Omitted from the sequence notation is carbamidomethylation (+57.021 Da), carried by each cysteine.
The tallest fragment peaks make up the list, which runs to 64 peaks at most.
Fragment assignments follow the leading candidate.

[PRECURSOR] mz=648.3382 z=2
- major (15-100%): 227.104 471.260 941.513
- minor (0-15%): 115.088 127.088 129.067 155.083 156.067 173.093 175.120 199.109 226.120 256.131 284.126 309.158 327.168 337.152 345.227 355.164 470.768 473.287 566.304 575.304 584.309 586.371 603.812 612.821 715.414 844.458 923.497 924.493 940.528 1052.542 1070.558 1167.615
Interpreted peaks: internal GP-CO = 127.088, b2 = 129.067, internal GP = 155.083, y1 = 175.120, internal PE-CO = 199.109, b3 = 226.120, internal PE = 227.104, internal GPE = 284.126, a4 = 327.168, b4-H2O = 337.152, y3 = 345.227, b4 = 355.164, y8^2+ = 471.260, y4 = 473.287, y10-H2O^2+ = 575.304, y10^2+ = 584.309, y5 = 586.371, y11-H2O^2+ = 603.812, y11^2+ = 612.821, y6 = 715.414, y7 = 844.458, y8-H2O = 923.497, y8-NH3 = 924.493, y8 = 941.513, y9-H2O = 1052.542, y9 = 1070.558, y10 = 1167.615
Possible identities:
- AGPEPQ(deam)ELQGIR | 0.99
Monoisotopic mass: 1294.6517 Da
Mass error: +7.8 ppm
Matched intensity: 91%
Cleavages seen: 10 of 11
Source protein: Ras and Rab interactor 1 (RIN1, Q13671)
Protein positions: 392-403
Organism: Homo sapiens
Neutral mass: 1294.662 Da

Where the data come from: The sample analysed here came from Homo sapiens. The proteins had been digested by trypsin. The data were collected using HCD fragmentation.